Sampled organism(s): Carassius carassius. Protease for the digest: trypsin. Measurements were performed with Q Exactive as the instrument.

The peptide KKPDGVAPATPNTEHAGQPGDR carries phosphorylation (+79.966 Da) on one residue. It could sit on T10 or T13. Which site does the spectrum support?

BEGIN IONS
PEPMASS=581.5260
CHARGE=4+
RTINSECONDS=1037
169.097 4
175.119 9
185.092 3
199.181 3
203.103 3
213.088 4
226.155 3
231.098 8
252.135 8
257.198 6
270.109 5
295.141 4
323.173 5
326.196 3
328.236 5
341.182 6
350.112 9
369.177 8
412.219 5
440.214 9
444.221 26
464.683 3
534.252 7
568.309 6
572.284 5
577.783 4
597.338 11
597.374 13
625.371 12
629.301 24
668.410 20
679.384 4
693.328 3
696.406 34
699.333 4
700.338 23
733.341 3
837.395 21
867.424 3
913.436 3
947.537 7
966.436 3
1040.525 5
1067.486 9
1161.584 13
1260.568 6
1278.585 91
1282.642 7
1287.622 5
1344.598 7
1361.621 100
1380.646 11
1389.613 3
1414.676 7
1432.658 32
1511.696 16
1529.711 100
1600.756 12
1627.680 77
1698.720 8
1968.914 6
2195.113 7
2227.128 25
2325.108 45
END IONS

There is a fit between y10²⁺ at 534.252, y10 at 1067.486 and y12 at 1278.585 and T10, and none between y10²⁺ at 534.252, y10 at 1067.486 and y12 at 1278.585 and T13. The location is T10: KKPDGVAPAT[Phospho]PNTEHAGQPGDR.

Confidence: 99%
Peak labels:
ion	m/z
int. AP	169.097
y1	175.119
int. PD-CO	185.092
int. TE-CO	203.103
int. PD	213.088
int. KP	226.155
int. TE	231.098
b2	257.198
int. PDG	270.109
int. KPD	341.182
int. PAT[Phospho]	350.112
int. PDGV	369.177
int. PDGVA	440.214
y4	444.221
y10²⁺	534.252
y5	572.284
a6	597.374
b6	625.371
y6	629.301
a7	668.410
b7-NH3	679.384
b7	696.406
y7	700.338
y8	837.395
b10-H3PO4	947.537
y9	966.436
y10	1067.486
y12-H2O	1260.568
y12	1278.585
y13-H3PO4	1361.621
y14-H3PO4	1432.658
y15-H3PO4	1529.711
y16-H3PO4	1600.756
y15	1627.680
y16	1698.720
y20-H3PO4	1968.914